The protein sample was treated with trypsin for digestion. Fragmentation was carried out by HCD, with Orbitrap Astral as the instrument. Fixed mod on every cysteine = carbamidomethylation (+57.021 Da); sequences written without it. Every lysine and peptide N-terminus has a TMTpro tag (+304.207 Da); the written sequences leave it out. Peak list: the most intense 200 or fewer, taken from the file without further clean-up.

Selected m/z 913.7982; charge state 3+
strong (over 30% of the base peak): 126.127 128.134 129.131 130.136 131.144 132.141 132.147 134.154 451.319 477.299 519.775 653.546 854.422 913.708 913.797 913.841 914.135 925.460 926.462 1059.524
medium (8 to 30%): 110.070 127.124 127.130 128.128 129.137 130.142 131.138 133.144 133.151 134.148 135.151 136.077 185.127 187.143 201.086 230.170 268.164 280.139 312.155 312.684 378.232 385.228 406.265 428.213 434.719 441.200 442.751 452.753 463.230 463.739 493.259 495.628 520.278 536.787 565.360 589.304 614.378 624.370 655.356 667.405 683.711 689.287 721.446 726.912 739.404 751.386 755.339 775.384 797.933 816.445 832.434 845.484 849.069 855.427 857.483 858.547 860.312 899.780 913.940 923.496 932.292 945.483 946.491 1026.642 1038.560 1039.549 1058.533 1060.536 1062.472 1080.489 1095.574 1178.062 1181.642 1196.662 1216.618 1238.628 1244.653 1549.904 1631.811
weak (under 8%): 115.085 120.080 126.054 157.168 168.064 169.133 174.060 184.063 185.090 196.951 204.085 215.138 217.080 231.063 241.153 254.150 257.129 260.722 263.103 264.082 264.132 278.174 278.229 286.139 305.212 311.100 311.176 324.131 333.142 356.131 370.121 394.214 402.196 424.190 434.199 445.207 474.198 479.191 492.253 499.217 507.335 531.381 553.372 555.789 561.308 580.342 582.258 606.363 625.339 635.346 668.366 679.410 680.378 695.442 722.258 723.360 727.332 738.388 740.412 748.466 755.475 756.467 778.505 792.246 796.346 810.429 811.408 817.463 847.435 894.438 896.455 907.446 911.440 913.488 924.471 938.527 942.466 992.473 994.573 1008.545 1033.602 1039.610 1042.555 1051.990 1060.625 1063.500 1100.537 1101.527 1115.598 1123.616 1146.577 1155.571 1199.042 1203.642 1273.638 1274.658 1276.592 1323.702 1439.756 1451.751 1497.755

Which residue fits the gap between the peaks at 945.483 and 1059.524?
Spacing 114.041 -> asparagine (N), residue mass 114.043.

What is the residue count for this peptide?
19 amino acid residues.

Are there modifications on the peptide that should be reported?
No modifications to list.

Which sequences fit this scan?
- TAFDDAIAELDTLNEDSYK (prob. 99%)

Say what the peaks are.
- 451.319: y1+
- 614.378: y2+
- 816.445: y4+
- 945.483: y5+
- 1059.524: y6+
- 1273.638: y8+
- 751.386: y10++
- 1058.533: y16++
- 406.265: b1+
- 477.299: b2+
- 624.370: b3+
- 739.404: b4+
- 854.422: b5+
- 925.460: b6+
- 1038.560: b7+
- 1238.628: b9+
- 1155.571: y7-NH3+
- 992.473: y15-NH3++
- 606.363: b3-H2O+
- 907.446: b6-H2O+
- 913.797: precursor+++
- 120.080: immonium F
- 136.077: immonium Y
- 126.127: reporter ion
- 127.124: reporter ion
- 127.130: reporter ion
- 128.128: reporter ion
- 128.134: reporter ion
- 129.131: reporter ion
- 129.137: reporter ion
- 130.136: reporter ion
- 130.142: reporter ion
- 131.138: reporter ion
- 131.144: reporter ion
- 132.141: reporter ion
- 132.147: reporter ion
- 133.144: reporter ion
- 133.151: reporter ion
- 134.148: reporter ion
- 134.154: reporter ion
- 135.151: reporter ion
- 740.412: b4+ iso1
- 855.427: b5+ iso1
- 914.135: precursor+++ iso1
- 926.462: b6+ iso1
- 946.491: y5+ iso1
- 1060.536: y6+ iso1

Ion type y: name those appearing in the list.
y1, y2, y4, y5, y6, y8, y10 and y16.

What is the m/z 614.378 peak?
The peak at m/z 614.378 comes from y2+, that is, the last 2 residues (YK), charge 1+.